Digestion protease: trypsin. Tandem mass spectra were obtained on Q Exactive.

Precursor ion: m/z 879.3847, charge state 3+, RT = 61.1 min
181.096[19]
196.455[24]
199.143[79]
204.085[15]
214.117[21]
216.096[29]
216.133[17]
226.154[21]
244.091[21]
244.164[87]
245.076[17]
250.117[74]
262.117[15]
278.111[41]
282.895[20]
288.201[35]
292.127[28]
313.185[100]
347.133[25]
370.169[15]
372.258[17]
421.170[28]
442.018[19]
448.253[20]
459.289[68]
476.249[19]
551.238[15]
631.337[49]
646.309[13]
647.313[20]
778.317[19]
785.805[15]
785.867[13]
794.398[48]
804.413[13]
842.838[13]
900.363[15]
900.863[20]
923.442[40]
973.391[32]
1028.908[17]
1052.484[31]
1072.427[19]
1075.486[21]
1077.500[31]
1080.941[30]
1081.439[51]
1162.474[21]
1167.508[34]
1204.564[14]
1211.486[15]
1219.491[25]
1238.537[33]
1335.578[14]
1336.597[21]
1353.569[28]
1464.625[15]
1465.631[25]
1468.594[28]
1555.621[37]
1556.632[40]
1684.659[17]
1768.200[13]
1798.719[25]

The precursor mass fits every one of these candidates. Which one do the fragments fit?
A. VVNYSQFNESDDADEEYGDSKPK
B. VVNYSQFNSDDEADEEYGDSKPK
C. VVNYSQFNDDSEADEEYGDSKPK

Option A, VVNYSQFNESDDADEEYGDSKPK.

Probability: 99%
Peaks accounted for:
199.143 b2
214.117 int VN
216.096 int SQ
216.133 int SK
226.154 y2-H2O
244.091 int NE
244.164 y2
245.076 int DE
250.117 int NY-CO
262.117 int FN
278.111 int NY
313.185 b3
372.258 y3
448.253 a4
459.289 y4
476.249 b4
631.337 y6
778.317 y14++
794.398 y7
842.838 y15++
923.442 y8
973.391 y17++
1028.908 y18-NH3++
1052.484 y9
1072.427 y19-NH3++
1080.941 y19++
1081.439 y19++ isotope
1162.474 y20++
1167.508 y10
1219.491 y21++
1238.537 y11
1353.569 y12
1468.594 y13
1555.621 y14
1556.632 y14 isotope
1684.659 y15
1798.719 y16